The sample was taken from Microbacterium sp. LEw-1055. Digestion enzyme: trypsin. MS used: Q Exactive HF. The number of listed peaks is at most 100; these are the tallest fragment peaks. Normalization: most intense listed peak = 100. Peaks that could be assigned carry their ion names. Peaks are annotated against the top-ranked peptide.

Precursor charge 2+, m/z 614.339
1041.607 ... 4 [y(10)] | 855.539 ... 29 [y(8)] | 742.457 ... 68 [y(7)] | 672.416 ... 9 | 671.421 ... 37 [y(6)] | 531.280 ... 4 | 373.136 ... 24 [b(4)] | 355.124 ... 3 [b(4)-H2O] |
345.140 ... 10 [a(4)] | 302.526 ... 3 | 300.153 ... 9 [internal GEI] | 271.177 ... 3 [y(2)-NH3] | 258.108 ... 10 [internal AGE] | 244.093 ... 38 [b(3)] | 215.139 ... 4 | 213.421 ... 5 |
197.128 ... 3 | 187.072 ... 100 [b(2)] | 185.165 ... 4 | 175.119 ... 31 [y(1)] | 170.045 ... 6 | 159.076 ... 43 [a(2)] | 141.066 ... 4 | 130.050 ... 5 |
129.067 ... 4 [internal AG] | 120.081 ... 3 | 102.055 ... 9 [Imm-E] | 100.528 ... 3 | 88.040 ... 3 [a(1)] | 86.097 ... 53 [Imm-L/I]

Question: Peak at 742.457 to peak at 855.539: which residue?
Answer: The gap comes to 113.082. The residue that fits is leucine or isoleucine (L/I), residue mass 113.084.

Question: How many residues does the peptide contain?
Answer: Its length is 12 residues.

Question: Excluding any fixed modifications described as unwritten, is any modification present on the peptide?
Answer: Negative.

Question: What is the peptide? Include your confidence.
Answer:
1. DAGEIAGLNVLR, confident

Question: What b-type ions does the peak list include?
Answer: b2, b3 and b4.